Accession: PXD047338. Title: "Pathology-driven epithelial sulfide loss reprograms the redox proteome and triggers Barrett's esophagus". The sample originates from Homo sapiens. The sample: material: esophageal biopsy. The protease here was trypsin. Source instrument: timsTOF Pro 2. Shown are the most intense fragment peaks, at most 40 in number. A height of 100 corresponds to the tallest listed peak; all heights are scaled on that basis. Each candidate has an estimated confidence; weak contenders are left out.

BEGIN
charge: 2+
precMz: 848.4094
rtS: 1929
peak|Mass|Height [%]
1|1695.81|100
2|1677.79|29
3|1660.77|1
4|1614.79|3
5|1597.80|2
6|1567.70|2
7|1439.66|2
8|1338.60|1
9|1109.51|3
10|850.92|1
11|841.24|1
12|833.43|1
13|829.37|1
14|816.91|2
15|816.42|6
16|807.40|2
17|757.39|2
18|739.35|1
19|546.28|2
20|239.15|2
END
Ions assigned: y4 = 546.28 | y7 = 833.43 | y9 = 1109.51 | y12 = 1338.60 | y13 = 1439.66 | y7-NH3 = 816.42 | b2-H2O = 239.15 | precursor = 1695.81
Candidate: QKTGTAEM[+15.9949]SSILEER (90%)
Theoretical neutral mass: 1694.8145 Da
Intensity explained: 71%
Protein match: ATP synthase F(1) complex subunit alpha, mitochondrial (ATP5F1A, P25705)
Protein positions: 44-58